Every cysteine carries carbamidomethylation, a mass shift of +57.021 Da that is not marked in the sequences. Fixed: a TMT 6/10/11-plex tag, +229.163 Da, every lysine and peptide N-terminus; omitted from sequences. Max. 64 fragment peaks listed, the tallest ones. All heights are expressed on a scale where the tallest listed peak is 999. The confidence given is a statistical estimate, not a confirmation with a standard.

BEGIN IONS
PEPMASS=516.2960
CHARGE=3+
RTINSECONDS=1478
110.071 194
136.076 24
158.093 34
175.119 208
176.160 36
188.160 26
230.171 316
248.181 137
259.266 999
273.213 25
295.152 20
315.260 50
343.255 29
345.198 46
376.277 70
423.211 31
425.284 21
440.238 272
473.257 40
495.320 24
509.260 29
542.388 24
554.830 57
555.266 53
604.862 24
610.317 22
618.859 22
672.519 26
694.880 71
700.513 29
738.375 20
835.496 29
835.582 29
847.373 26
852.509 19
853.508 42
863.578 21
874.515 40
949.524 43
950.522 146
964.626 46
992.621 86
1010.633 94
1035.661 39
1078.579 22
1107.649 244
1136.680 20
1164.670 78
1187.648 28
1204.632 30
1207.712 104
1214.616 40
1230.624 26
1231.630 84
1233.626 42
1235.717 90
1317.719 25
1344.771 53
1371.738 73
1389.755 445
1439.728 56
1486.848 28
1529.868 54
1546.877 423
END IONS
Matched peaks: precursor at 1546.877, whole tag at 230.171, y4 at 440.238, b5 at 1107.649, y1 at 175.119, imm(H) at 110.071, a7 at 1207.712, b7 at 1235.717, b4 at 992.621, b6 at 1164.670, y5 at 555.266, a1 at 315.260, a4 at 964.626, y1-NH3 at 158.093, y4-NH3 at 423.211, y8 at 1204.632, a3 at 835.582, b2 at 700.513, b1 at 343.255, a2 at 672.519, y7 at 847.373, imm(Y) at 136.076, b3 at 863.578, y2-NH3 at 295.152, a6 at 1136.680
Peptide matches:
1. LKYEN(deam)GAHR - secure, 99%
Modified residues: deamidation on N5; Monoisotopic mass: 1545.8669 Da; Bond coverage: 8 of 8; Precursor neutral mass: 1545.866 Da; Order taken from the database: none

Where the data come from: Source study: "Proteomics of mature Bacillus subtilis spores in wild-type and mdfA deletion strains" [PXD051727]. The origin of the sample is Bacillus subtilis PY79. The sample was digested using trypsin. The instrument was Orbitrap Fusion.